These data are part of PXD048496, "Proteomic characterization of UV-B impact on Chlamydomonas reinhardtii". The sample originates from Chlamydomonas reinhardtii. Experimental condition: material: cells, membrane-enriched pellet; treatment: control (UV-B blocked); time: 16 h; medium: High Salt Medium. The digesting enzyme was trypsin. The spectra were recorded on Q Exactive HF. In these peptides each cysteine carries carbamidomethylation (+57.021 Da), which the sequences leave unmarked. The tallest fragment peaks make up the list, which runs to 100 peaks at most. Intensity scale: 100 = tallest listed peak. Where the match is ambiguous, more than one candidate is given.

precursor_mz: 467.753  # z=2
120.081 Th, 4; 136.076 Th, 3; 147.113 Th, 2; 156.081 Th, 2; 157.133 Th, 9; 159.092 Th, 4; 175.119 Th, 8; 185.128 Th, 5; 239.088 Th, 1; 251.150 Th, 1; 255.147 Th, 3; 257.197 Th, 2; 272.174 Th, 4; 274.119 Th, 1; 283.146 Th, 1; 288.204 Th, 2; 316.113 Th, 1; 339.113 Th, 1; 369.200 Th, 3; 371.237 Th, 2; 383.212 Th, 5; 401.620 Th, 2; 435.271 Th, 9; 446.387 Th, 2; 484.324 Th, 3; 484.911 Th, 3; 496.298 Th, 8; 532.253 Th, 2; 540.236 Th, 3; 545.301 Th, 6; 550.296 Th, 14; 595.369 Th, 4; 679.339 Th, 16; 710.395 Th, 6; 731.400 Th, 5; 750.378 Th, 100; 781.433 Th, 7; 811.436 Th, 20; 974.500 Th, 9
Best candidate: ALAEDFLR
Estimated confidence: 0.99
Next best: -
Bond coverage: 6 of 7 | Protein match: Chlorophyll b reductase (CHLRE_14g608800v5, A0A2K3CX48) | Protein positions: 127-134 | Taxon: Chlamydomonas reinhardtii | Order not shown by the fragments: A1-L2
Ions assigned:
* 120.081 = Imm-F
* 157.133 = a2
* 175.119 = y1
* 185.128 = b2
* 288.204 = y2
* 316.113 = AED internal
* 435.271 = y3
* 550.296 = y4
* 679.339 = y5
* 750.378 = y6
Likely co-fragmented peptide: WLQYSEVIHAR (3+, m/z 467.92): y3 383.212, y4 496.298, y5 595.369, y7 811.436, y8 974.500